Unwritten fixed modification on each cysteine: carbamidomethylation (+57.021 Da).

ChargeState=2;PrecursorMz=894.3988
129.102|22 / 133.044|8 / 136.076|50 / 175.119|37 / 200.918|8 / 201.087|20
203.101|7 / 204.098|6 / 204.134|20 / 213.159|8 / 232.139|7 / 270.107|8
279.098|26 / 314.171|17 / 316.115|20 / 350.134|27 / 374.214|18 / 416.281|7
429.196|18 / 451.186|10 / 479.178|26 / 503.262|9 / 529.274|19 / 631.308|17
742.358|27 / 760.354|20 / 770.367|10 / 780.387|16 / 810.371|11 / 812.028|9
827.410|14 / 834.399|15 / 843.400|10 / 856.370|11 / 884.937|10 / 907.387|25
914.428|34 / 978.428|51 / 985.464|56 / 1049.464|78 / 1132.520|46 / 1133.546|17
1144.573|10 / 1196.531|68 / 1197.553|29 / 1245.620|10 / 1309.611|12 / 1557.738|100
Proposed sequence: YDAELFAAM[+15.9949]EQEAQR
Reliability: secure, 99%
Molecular formula: C76H114N20O28S; Monoisotopic mass: 1786.7832 Da; Error: -0.1 ppm; Explained intensity: 61%; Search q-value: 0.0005; Observed mass: 1786.783 Da; Residues the ladder does not order: Y1-D2, A13-Q14
Assigned peaks:
129.102|22 (unknown) / 133.044|8 (unknown) / 136.076|50 (immonium Y) / 175.119|37 (y1) / 200.918|8 (unknown) / 201.087|20 (AE internal)
203.101|7 (unknown) / 204.098|6 (unknown) / 204.134|20 (unknown) / 213.159|8 (unknown) / 232.139|7 (unknown) / 270.107|8 (unknown)
279.098|26 (b2) / 314.171|17 (AEL internal) / 316.115|20 (DAE internal) / 350.134|27 (b3) / 374.214|18 (y3) / 416.281|7 (unknown)
429.196|18 (DAEL internal) / 451.186|10 (unknown) / 479.178|26 (b4) / 503.262|9 (y4) / 529.274|19 (unknown) / 631.308|17 (y5)
742.358|27 (y6-H2O) / 760.354|20 (y6) / 770.367|10 (unknown) / 780.387|16 (unknown) / 810.371|11 (b7) / 812.028|9 (unknown)
827.410|14 (unknown) / 834.399|15 (unknown) / 843.400|10 (unknown) / 856.370|11 (unknown) / 884.937|10 (unknown) / 907.387|25 (y7)
914.428|34 (y8-CH4SO) / 978.428|51 (y8) / 985.464|56 (y9-CH4SO) / 1049.464|78 (y9) / 1132.520|46 (unknown) / 1133.546|17 (unknown)
1144.573|10 (unknown) / 1196.531|68 (y10) / 1197.553|29 (unknown) / 1245.620|10 (y11-CH4SO) / 1309.611|12 (y11) / 1557.738|100 (unknown)

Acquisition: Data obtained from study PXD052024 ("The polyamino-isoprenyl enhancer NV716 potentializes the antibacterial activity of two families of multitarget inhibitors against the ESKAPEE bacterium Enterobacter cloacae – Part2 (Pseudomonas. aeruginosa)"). Material from Pseudomonas aeruginosa BWHPSA046 was analysed. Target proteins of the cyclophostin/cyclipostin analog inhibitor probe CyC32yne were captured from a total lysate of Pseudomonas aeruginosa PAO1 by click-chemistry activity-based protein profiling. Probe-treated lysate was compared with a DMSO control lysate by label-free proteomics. The sample: strain: PAO1; material: total cell lysate; extract: streptavidin enrichment of desthiobiotin-clicked proteins. The protease used was trypsin. Data acquired on Q Exactive Plus. Fragments with a clear isotope pattern were recalculated as singly charged ions.